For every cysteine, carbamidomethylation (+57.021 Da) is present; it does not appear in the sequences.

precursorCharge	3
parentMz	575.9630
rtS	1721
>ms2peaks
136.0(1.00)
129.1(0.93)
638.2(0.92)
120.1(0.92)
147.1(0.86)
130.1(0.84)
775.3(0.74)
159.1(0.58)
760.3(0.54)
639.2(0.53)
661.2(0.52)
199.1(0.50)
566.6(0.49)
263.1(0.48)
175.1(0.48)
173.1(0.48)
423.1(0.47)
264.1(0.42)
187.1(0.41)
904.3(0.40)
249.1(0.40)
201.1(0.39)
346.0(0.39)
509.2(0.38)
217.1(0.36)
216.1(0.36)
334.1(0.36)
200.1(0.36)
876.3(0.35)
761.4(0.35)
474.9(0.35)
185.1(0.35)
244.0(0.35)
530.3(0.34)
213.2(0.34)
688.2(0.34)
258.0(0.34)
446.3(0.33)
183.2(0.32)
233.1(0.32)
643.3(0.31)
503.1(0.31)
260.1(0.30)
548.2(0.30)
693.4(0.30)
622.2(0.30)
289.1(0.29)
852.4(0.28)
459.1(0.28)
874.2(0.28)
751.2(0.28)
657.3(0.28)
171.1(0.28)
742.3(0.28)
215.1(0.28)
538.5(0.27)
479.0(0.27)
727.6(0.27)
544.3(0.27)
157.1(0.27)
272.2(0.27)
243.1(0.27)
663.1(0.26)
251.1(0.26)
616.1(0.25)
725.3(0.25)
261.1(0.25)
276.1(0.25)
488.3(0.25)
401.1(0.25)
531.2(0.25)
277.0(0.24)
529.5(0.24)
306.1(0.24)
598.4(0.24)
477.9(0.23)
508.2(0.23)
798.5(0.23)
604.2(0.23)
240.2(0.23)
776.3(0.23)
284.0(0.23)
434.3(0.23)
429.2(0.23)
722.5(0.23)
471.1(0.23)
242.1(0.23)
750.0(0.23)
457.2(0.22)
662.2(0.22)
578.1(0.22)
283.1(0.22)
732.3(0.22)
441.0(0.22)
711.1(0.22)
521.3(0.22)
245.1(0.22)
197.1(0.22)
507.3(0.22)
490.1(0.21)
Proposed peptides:
#1 EFRDIVNTISQFEK: near certain, 99%
Elemental formula: C77H120N20O25; Theoretical neutral mass: 1724.8733 Da; Cleavages seen: 11 of 13; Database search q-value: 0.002; Protein's organism: Drosophila melanogaster; Measured neutral mass: 1724.867 Da; Order not fixed by the main ion series: E1-F2, S10-Q11
What each peak is:
- 120.1: imm(F)
- 147.1: y1
- 217.1: b3++
- 249.1: a2
- 276.1: y2
- 423.1: y3
- 488.3: b8++
- 548.2: b4
- 638.2: y5
- 661.2: b5
- 662.2: b5 isotope
- 725.3: y12++
- 732.3: a6
- 742.3: b6-H2O
- 751.2: y6
- 760.3: b6
- 852.4: y7

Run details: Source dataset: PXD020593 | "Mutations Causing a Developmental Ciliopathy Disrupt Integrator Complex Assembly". The study covers Drosophila melanogaster and Homo sapiens. Recorded for this sample: strain: S2. Digested with trypsin. Acquisition instrument: Orbitrap Fusion. Low-resolution MS/MS; allow 0.5 m/z on fragment masses.